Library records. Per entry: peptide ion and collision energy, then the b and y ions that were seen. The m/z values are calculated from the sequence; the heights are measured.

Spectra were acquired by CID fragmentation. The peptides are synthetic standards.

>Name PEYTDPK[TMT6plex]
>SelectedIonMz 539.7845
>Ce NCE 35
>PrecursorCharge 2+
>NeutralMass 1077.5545
|mass|intensity|ion|
|---:|---:|---:|
|227.103|12|b2|
|345.205|1|y4^2+|
|376.276|12|y1|
|390.166|10|b3|
|426.737|3|y5^2+|
|473.328|100|y2|
|491.214|10|b4|
|588.355|21|y3|
|606.241|55|b5|
|689.403|15|y4|
|703.293|5|b6|
|852.466|21|y5|
|981.509|1|y6|
$$$$

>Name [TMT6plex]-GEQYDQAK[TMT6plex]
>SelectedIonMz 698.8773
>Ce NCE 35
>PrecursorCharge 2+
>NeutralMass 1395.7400
|mass|intensity|ion|
|---:|---:|---:|
|287.192|3|b1|
|376.276|19|y1|
|416.234|14|b2|
|447.313|7|y2|
|544.293|14|b3|
|555.785|3|y7^2+|
|575.371|76|y3|
|707.356|5|b4|
|822.383|100|b5|
|853.462|13|y5|
|950.442|12|b6|
|981.520|13|y6|
|1021.479|12|b7|
|1110.563|3|y7|
$$$$

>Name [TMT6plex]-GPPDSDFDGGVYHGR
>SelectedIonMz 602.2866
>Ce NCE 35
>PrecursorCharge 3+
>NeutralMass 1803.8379
|mass|intensity|ion|
|---:|---:|---:|
|175.119|2|y1|
|185.103|2|y3^2+|
|232.140|15|y2|
|266.635|13|y4^2+|
|287.192|9|b1|
|316.169|8|y5^2+|
|344.680|10|y6^2+|
|369.199|30|y3|
|373.191|62|y7^2+|
|384.244|10|b2|
|430.704|14|y8^2+|
|481.297|3|b3|
|504.238|63|y9^2+|
|532.263|100|y4|
|561.752|11|y10^2+|
|631.331|18|y5|
|662.781|2|y12^2+|
|683.356|17|b5|
|688.353|23|y6|
|711.308|2|y13^2+|
|745.374|61|y7|
|759.834|17|y14^2+|
|787.360|14|b13^2+|
|798.383|90|b6|
|815.870|13|b14^2+|
|860.401|44|y8|
|945.452|10|b7|
|1007.469|4|y9|
|1060.479|23|b8|
|1117.500|3|b9|
|1174.521|15|b10|
|1273.590|5|b11|
|1436.653|3|b12|
$$$$

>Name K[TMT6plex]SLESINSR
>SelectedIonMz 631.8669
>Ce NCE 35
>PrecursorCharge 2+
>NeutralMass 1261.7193
|mass|intensity|ion|
|---:|---:|---:|
|245.143|5|y4^2+|
|262.151|4|y2|
|344.216|3|b4^2+|
|353.180|1|y6^2+|
|376.194|10|y3|
|387.732|3|b5^2+|
|409.722|3|y7^2+|
|444.274|3|b6^2+|
|445.297|14|b2|
|453.238|2|y8^2+|
|489.278|9|y4|
|501.295|6|b7^2+|
|544.811|6|b8^2+|
|558.381|21|b3|
|576.310|100|y5|
|687.424|93|b4|
|705.353|8|y6|
|774.456|31|b5|
|818.437|11|y7|
|887.540|41|b6|
|905.469|12|y8|
|1001.583|22|b7|
|1088.615|37|b8|
$$$$

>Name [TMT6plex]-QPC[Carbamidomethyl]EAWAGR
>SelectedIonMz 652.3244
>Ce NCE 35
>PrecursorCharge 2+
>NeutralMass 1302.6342
|mass|intensity|ion|
|---:|---:|---:|
|303.178|1|y3|
|358.229|45|b1|
|455.282|2|b2|
|473.714|2|y8^2+|
|489.257|3|y4|
|560.294|26|y5|
|615.312|2|b3|
|689.337|3|y6|
|744.355|20|b4|
|815.392|17|b5|
|849.367|3|y7|
|946.420|100|y8|
|1001.471|7|b6|
|1072.508|6|b7|
|1129.530|6|b8|
$$$$